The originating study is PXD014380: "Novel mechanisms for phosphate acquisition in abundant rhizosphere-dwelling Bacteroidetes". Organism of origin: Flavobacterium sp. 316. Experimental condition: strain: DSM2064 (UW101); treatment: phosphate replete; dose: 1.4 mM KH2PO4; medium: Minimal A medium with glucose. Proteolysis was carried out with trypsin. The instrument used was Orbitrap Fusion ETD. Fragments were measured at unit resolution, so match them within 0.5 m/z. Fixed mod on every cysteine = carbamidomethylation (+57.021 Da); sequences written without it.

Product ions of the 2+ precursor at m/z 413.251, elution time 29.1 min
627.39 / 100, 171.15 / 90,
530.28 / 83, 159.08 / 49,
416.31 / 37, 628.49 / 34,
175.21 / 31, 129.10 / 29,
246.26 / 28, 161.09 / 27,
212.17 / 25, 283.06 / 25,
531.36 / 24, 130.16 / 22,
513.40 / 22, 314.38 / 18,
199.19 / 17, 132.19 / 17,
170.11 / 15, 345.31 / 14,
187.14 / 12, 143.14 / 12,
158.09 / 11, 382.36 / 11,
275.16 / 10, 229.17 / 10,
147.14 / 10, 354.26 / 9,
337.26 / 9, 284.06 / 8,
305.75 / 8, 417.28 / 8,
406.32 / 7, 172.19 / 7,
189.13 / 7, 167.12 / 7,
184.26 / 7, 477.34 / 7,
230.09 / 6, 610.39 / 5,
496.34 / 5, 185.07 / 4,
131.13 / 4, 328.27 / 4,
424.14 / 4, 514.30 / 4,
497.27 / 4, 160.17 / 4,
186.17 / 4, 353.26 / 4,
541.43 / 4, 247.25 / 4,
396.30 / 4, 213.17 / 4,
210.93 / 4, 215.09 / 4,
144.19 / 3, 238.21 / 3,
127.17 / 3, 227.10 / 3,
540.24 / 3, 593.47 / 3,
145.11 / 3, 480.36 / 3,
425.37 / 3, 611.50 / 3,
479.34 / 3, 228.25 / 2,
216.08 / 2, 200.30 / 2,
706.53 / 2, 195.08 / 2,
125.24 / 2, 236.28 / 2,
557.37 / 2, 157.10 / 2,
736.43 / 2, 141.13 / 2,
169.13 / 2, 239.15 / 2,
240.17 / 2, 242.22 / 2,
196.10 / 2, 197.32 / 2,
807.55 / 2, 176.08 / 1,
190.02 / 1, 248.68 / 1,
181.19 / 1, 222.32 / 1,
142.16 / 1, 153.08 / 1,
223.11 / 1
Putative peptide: VVPNAVAR
Chance of being right: 99%
Modifications: none | Chemical formula: C36H64N12O10 | Intensity explained: 51%
Fragment matches: 158.09 y1-NH3, 171.15 a2, 175.21 y1, 181.19 b2-H2O, 199.19 b2, 229.17 y2-NH3, 246.26 y2, 314.38 y6++, 328.27 y3-NH3, 345.31 y3, 416.31 y4, 417.28 y4 isotope, 530.28 y5, 531.36 y5 isotope, 610.39 y6-NH3, 611.50 y6-NH3 isotope, 627.39 y6, 628.49 y6 isotope